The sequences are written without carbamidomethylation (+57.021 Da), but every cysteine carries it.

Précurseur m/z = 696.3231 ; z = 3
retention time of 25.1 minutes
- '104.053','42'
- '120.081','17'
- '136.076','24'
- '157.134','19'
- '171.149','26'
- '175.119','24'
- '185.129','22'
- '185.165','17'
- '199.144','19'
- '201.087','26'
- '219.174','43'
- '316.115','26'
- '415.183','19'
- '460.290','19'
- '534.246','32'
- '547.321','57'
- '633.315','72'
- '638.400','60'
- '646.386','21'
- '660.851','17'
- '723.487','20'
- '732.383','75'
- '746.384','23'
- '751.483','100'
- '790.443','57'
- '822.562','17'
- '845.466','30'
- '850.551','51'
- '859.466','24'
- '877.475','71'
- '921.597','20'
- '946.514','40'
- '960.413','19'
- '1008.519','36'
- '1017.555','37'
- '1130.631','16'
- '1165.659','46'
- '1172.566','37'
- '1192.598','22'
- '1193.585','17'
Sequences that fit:
- IAAEMVDSMMMSGSVSAITR, 0.90
Mods: none; Elemental formula: C84H147N23O30S4; Calculated monoisotopic mass: 2085.9567 Da; Mass error: -4.4 ppm; Bonds covered: 8 of 19; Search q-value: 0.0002; Organism: Vibrio cholerae; Order not fixed by the main ion series: I1-A2, A3-M10, G13-S14, A17-T19
Identified fragments:
ion	m/z
y9	877.475
y8	790.443
y5	547.321
immonium M	104.053
y10	1008.519
y1	175.119
y9-H2O	859.466
b2	185.129
y6	646.386
a2	157.134
y4	460.290
Another precursor seems to contribute: ASRPLLIVAEDVEGEALATLVVNNMR [z=4] - y4 534.246, y5 633.315, b6 638.400, y6 732.383, b7 751.483, y7 845.466, b8 850.551, y8 946.514, y9 1017.555, y10 1130.631, b11 1165.659

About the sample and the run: Origin (species): Vibrio cholerae O1 biovar El Tor str. N16961. Recorded for this sample: strain: N16961; material: membrane fraction; fraction: gel band 10. Protease used: trypsin. Which instrument? Orbitrap Fusion Lumos.